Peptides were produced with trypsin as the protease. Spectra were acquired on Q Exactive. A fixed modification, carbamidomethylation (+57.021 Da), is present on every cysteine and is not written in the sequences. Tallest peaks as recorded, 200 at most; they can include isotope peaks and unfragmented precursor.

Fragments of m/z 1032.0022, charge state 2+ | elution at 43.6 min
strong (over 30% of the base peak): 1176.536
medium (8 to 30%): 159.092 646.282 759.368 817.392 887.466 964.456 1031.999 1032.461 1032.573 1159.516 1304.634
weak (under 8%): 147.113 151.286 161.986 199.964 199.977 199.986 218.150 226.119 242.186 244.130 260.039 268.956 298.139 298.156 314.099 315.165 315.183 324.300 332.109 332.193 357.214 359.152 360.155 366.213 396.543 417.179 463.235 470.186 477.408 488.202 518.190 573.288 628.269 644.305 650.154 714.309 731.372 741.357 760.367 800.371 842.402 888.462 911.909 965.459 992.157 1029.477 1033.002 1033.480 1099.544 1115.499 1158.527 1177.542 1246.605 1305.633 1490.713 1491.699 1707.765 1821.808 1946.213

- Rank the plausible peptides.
  IKDSEWKPDFGPAEMNAK, 0.99

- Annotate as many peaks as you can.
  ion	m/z
y1	147.113
imm. W	159.092
y2	218.150
internal GPA	226.119
b2	242.186
internal KD	244.130
internal PAE	298.139
internal DSE-H2O	314.099
y3-NH3	315.165
internal WK	315.183
internal DSE	332.109
y3	332.193
b3	357.214
internal PDF	360.155
internal PDFG	417.179
y4	463.235
internal DSEW	518.190
b5	573.288
y12-NH3++	644.305
y6-NH3	646.282
a6	731.372
b6-H2O	741.357
b6	759.368
b6 iso1	760.367
y8	817.392
b7	887.466
b7 iso1	888.462
y9	964.456
y9 iso1	965.459
prec++	1031.999
b9	1099.544
y11-H2O	1158.527
y11-NH3	1159.516
y11	1176.536
y11 iso1	1177.542
b10	1246.605
y12	1304.634
y12 iso1	1305.633
y13	1490.713
y16	1821.808

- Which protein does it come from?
  glutamate formimidoyltransferase (ftcD, A0A0B7GVZ6, Treponema phagedenis), residues 151 to 168.

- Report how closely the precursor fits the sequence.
  The computed m/z is 1031.9988; the error is therefore +3.3 ppm.